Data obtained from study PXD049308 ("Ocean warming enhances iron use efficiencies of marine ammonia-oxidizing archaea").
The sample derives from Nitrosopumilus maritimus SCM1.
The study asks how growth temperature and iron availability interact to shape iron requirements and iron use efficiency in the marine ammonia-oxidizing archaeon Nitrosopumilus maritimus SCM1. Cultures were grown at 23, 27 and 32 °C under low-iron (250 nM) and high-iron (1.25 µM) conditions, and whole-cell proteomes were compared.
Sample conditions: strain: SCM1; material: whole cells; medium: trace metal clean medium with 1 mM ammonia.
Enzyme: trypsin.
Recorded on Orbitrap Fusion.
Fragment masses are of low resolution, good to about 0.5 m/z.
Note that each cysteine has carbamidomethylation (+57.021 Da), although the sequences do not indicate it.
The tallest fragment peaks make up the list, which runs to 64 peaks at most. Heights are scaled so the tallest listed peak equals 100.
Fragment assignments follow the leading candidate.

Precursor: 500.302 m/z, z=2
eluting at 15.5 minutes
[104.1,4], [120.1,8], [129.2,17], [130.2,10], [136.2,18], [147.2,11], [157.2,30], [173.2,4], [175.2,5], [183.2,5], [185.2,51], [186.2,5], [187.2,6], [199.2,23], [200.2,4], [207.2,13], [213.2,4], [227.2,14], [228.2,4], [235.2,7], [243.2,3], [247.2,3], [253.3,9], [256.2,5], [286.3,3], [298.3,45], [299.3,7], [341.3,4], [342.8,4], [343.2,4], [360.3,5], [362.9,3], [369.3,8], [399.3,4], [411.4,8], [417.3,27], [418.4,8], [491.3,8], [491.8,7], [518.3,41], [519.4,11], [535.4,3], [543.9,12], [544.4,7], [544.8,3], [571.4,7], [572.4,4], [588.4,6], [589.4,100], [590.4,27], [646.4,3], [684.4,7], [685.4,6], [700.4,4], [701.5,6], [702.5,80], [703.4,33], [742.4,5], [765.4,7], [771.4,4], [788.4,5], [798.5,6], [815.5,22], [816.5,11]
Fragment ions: y7 589.4 | y8 702.5 | b2 185.2 | b3 298.3 | y6 518.3 | y8 M+1 703.4 | a2 or y1-H2O 157.2 | y7 M+1 590.4 | y5 417.3 | y9 815.5 | y6 M+1 519.4 | y9 M+1 816.5 | y5 M+1 418.4 | b4 411.4 | y7-H2O 571.4 | y8-H2O 684.4 | y9-NH3 798.5 | y1 175.2 | y4 360.3
Top hit: ALIIATGGAGR (confidence 0.99)
Calculated monoisotopic mass: 998.5873 Da | Explained intensity: 63% | Bonds covered: 7 of 10 | Protein match: succinate dehydrogenase (Nmar_0258, A9A326) | Residues: 191-201 | Order not fixed by the main ion series: A1-L2, G8-G10